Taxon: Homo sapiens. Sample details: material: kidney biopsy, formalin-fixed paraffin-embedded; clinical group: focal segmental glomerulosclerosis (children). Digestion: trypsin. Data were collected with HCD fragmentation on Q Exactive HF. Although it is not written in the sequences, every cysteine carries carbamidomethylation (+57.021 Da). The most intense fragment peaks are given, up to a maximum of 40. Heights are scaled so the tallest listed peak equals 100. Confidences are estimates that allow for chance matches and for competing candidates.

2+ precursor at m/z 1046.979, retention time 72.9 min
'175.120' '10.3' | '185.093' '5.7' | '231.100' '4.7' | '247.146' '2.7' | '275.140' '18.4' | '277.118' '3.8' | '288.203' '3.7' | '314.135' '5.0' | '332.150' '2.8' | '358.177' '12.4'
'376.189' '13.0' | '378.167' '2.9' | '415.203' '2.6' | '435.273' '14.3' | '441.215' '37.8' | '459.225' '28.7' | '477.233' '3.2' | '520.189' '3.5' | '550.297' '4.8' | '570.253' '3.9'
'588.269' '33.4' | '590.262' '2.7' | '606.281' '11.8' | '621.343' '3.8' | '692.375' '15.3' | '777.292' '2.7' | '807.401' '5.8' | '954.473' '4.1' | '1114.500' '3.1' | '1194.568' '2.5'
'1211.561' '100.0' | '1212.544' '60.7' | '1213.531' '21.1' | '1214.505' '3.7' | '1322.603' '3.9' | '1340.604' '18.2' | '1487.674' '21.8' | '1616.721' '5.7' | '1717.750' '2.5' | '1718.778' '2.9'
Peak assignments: 175.120 (y1); 288.203 (y2); 435.273 (y3); 550.297 (y4); 621.343 (y5); 692.375 (y6); 807.401 (y7); 954.473 (y8); 1114.500 (y9); 1211.561 (y10); 1340.604 (y11); 1487.674 (y12); 1616.721 (y13); 1717.750 (y14); 275.140 (b2); 376.189 (b3); 477.233 (b4); 606.281 (b5); 1322.603 (y11-H2O); 358.177 (b3-H2O); 459.225 (b4-H2O); 588.269 (b5-H2O); 247.146 (a2); 231.100 (int TE); 277.118 (int EF); 378.167 (int TEF); 520.189 (int PCFD)
Interpretation: (+27.99)-FVTTEFEPCFDAADFIR, probable, 85%
Calculated monoisotopic mass: 2091.9248 Da
Share of listed intensity explained: 70%
Backbone bonds with an ion: 15 of 16
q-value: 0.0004
Species: Homo sapiens
Measured neutral mass: 2091.943 Da